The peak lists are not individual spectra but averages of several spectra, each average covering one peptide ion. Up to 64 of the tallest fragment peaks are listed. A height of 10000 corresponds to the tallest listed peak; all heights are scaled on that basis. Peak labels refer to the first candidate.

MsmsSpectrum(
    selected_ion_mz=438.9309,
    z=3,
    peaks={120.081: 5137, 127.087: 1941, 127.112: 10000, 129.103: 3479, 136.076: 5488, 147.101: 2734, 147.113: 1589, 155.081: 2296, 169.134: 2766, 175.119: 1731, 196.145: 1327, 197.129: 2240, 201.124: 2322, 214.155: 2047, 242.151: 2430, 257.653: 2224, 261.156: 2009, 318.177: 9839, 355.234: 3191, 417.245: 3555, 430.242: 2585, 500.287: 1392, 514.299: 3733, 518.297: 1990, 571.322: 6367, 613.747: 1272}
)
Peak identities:
127.087 → internal-GP-CO
129.103 → y1-H2O
136.076 → Y immonium
147.113 → y1
155.081 → internal-GP
169.134 → internal-PV-CO
197.129 → internal-PV
214.155 → a2
242.151 → b2
257.653 → y6 2+
261.156 → y3
318.177 → y4
355.234 → b3
417.245 → y5
500.287 → b4-H2O
514.299 → y6
518.297 → b4
571.322 → y7
Assignment: QILYLLGPVGGGK
Match probability: 99%
Competing matches: n/a
PTMs: none | Chemical formula: C62H103N15O16 | Monoisotopic mass: 1313.7707 Da | Intensity explained: 68% | Cleavages seen: 9 of 12 | Protein: Serine/threonine kinase YeaG (yeaG, P0ACY3)

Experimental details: Material from Escherichia coli was analysed. Fragment ions were generated by HCD.